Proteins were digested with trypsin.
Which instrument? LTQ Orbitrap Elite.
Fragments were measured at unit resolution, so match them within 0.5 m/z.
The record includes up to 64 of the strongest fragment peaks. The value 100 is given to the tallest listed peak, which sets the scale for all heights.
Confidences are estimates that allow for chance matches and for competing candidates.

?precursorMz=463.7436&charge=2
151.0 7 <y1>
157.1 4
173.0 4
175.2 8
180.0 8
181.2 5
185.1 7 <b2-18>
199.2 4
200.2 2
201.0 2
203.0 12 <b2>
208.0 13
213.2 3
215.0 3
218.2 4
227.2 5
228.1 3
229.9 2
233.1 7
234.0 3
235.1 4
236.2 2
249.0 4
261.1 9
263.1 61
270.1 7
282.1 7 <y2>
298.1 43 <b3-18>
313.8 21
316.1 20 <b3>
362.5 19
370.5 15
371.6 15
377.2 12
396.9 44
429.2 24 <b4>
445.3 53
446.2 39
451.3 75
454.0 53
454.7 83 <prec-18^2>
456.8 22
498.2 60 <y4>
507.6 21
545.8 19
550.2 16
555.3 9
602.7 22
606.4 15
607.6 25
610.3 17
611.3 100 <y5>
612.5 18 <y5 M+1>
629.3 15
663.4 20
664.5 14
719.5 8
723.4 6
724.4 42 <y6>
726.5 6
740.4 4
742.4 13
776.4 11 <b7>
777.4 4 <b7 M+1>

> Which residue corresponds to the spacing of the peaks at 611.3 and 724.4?
The gap amounts to 113.1; the matching residue is leucine or isoleucine (L/I) at residue mass 113.1.

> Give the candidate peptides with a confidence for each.
1. DSILSEMK[+4.0251] [98%]

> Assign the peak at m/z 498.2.
m/z 498.2 is labelled y4, which refers to the last 4 residues (SEMK), charge 1+.

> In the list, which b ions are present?
b2, b3, b4 and b7.

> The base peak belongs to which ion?
That's y5 at m/z 611.3, in other words the last 5 residues (LSEMK), charge 1+.